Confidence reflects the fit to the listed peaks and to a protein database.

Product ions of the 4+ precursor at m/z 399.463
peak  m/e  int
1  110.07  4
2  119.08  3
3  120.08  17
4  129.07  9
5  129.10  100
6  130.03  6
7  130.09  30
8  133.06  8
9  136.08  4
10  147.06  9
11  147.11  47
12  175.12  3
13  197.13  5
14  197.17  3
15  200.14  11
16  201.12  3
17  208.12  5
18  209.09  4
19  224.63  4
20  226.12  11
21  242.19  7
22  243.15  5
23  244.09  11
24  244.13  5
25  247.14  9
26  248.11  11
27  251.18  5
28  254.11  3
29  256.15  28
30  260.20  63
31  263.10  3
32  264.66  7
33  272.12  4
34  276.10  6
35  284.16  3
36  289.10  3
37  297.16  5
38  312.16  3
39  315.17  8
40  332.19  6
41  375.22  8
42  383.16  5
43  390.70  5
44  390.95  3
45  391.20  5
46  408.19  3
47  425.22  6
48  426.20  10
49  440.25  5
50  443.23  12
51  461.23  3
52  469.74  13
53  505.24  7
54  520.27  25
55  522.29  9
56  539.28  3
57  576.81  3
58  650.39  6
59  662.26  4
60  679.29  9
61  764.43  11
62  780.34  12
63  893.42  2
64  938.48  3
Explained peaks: imm(F) = 120.08, y1-H2O = 129.10, y1-NH3 = 130.09, y1 = 147.11, b2 = 200.14, y2-H2O = 242.19, int NK = 243.15, int DQ = 244.09, int KD = 244.13, int TC[+71.0371]-CO = 248.11, y2 = 260.20, int FD = 263.10, int TC[+71.0371] = 276.10, int C[+71.0371]N = 289.10, b3-H2O = 297.16, b3 = 315.17, y3 = 375.22, int KFD = 391.20, b4-H2O = 425.22, b4-NH3 = 426.20, b4 = 443.23, y7-NH3++ = 461.23, y7++ = 469.74, int NKFD = 505.24, y8++ = 520.27, y4 = 522.29, b5-NH3 = 539.28, y9++ = 576.81, y5 = 650.39, y6 = 764.43, y7 = 938.48
Leading candidate: AKDQLTC[+71.0371]NKFDLK
Confidence in the match: strong, 90%
Next best: none
Elemental formula: C69H115N19O22S
Calculated mass: 1593.8185 Da
Backbone bonds with an ion: 11 of 12
Species: Homo sapiens
Residues whose order the peaks leave open: A1-K2

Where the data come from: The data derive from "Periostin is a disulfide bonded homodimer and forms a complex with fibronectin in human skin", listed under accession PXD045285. Species: Homo sapiens. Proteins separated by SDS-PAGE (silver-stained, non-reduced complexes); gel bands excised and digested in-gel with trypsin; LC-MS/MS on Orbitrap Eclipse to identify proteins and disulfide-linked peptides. Experimental condition: material: pulmonary fibroblasts; fraction: gel band 7; extract: silver-stained gel band, in-gel tryptic digest. Digestion of the proteins employed trypsin. How were the spectra acquired? On Orbitrap Eclipse, using HCD.